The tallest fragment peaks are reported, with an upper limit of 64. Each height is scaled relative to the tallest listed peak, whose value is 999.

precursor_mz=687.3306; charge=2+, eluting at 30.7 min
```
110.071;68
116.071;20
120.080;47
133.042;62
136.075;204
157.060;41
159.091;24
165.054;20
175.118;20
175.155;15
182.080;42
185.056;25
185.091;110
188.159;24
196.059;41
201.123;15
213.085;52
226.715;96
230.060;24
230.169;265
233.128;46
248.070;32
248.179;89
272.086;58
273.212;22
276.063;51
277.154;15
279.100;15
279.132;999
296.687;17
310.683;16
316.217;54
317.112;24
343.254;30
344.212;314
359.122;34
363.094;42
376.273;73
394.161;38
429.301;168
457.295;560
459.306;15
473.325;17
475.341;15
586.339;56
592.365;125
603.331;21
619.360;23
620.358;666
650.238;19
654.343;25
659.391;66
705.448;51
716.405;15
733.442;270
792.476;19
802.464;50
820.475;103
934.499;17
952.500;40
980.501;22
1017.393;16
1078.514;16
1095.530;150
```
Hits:
1) [+229.1629]-NLYLSC[+57.0215]DPY	0.99
Chemical formula: C59[13C]4H93N12[15N]O19S | Calculated mass: 1372.6536 Da | Precursor neutral mass: 1372.647 Da
Matched peaks:
133.042: imm(C(cam))
136.075: imm(Y)
182.080: y1
185.091: int DP-CO
201.123: int LS
213.085: int DP
230.060: int SC[+57.0215]-H2O
230.169: cleaved tag
248.070: int SC[+57.0215]
276.063: int C[+57.0215]D
277.154: int LY
279.132: y2
316.217: a1
344.212: b1
363.094: int SC[+57.0215]D
394.161: y3
429.301: a2
457.295: b2
592.365: a3
603.331: b3-NH3
620.358: b3
705.448: a4
733.442: b4
792.476: a5
802.464: b5-H2O
820.475: b5
952.500: a6
980.501: b6
1095.530: b7

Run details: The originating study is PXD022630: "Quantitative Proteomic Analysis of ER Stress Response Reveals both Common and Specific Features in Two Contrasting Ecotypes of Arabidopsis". The sample was prepared from Arabidopsis thaliana. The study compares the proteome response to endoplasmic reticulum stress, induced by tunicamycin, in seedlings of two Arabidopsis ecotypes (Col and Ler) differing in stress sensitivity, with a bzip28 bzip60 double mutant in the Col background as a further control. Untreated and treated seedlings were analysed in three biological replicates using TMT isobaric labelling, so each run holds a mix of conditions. Sample conditions: material: whole seedlings. Enzymatic digestion was performed using trypsin. Setup: Q Exactive, HCD.